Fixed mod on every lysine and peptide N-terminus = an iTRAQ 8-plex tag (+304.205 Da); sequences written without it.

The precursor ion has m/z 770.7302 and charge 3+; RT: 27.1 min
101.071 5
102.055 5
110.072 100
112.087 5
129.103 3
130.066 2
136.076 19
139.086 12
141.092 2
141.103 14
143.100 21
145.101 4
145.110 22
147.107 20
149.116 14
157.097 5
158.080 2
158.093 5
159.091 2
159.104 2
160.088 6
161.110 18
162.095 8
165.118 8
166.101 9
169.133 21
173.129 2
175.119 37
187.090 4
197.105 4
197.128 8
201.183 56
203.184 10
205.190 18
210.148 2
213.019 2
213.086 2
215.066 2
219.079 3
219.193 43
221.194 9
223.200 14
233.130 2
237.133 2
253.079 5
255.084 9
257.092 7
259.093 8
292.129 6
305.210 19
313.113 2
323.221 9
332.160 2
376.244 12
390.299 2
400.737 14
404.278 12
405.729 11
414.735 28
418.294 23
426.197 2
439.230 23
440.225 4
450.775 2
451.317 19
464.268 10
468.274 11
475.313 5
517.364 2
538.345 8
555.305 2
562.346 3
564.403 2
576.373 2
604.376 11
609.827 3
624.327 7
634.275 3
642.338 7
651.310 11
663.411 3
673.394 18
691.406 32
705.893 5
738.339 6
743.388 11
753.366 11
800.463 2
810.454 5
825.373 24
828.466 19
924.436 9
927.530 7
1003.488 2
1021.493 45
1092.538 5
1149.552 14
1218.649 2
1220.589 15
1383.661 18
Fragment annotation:
mz,ion
175.119,y1
439.230,y3
651.310,y5
738.339,y6
825.373,y7
924.436,y8
1021.493,y9
1092.538,y10
1149.552,y11
1220.589,y12
1383.661,y13
418.294,b1
604.376,b2
691.406,b3
828.466,b4
414.735,b4²⁺
927.530,b5
464.268,b5²⁺
1218.649,b8
609.827,b8²⁺
158.093,y1-NH3
634.275,y5-NH3
1003.488,y9-H2O
673.394,b3-H2O
810.454,b4-H2O
405.729,b4-H2O²⁺
390.299,a1
576.373,a2
663.411,a3
169.133,PV-CO internal
197.128,PV internal
213.086,PD internal
237.133,HV internal
292.129,YAG internal
110.072,immonium H
112.087,immonium R-NH3
136.076,immonium Y
159.091,immonium W
305.210,whole tag
Peptide call: LWSHVYAGAPVSSPDYTR
Match confidence: very high, 99%
Modified residues: only the fixed ones
Chemical formula: C99[13C]7H156N27[15N]O30
Calculated mass: 2309.1747 Da
Mass error: -2.6 ppm
Explained intensity: 52%
Cleavages seen: 15 of 17
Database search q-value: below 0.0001
Taxon: Acanthochromis polyacanthus
Measured neutral mass: 2309.169 Da
Residues the ladder does not order: P14-D15, Y16-T17

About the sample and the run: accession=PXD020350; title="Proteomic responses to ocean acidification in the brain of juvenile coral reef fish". In terms of species, the sample is from Acanthochromis polyacanthus. Experimental condition: material: whole brain; time: juvenile, 5 weeks old; extract: protein, tryptic peptides, SCX fractionated; mixed channels: control and elevated CO2 (short-term, long-term, inter-generational) for sensitive and tolerant parental phenotypes. Peptides were generated by digestion with trypsin. The instrument in this experiment was Q Exactive HF.